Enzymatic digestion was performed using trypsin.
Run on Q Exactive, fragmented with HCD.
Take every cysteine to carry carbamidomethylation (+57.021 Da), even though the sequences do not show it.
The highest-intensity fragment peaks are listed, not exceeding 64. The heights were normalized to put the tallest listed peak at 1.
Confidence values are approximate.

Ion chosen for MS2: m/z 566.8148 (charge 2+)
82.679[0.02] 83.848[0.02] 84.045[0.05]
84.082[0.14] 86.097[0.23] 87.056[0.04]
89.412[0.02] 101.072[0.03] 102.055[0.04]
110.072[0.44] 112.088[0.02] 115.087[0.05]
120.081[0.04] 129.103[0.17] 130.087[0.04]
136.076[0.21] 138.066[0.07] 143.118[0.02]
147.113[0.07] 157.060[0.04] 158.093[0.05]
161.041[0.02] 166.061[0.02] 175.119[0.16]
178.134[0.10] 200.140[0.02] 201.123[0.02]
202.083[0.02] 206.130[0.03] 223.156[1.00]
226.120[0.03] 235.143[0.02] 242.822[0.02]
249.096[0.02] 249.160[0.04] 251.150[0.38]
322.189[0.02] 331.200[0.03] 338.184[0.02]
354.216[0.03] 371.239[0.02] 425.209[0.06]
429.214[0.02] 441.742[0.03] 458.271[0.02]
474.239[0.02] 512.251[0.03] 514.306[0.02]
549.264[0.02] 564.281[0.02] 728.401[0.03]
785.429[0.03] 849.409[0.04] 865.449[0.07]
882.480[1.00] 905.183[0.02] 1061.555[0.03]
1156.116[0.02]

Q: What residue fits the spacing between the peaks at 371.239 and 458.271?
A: Gap of 87.032 observed, consistent with residue mass 87.032 for serine (S).

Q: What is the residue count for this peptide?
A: 11 residues.

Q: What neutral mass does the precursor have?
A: Subtract 1.00728 from the m/z and multiply the result by 2: 1131.615 Da.

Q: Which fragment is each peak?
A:
* 175.119 = y1
* 371.239 = y3
* 458.271 = y4
* 728.401 = y7
* 785.429 = y8
* 882.480 = y9
* 441.742 = y9^2+
* 251.150 = b2
* 338.184 = b7^2+
* 158.093 = y1-NH3
* 354.216 = y3-NH3
* 865.449 = y9-NH3
* 223.156 = a2
* 202.083 = int NS
* 512.251 = int PGGVNS
* 86.097 = imm. L/I
* 87.056 = imm. N
* 110.072 = imm. H
* 112.088 = imm. R-NH3

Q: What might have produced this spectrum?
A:
  HIPGGVNSPVR (0.99)

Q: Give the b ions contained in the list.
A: b2 and b7.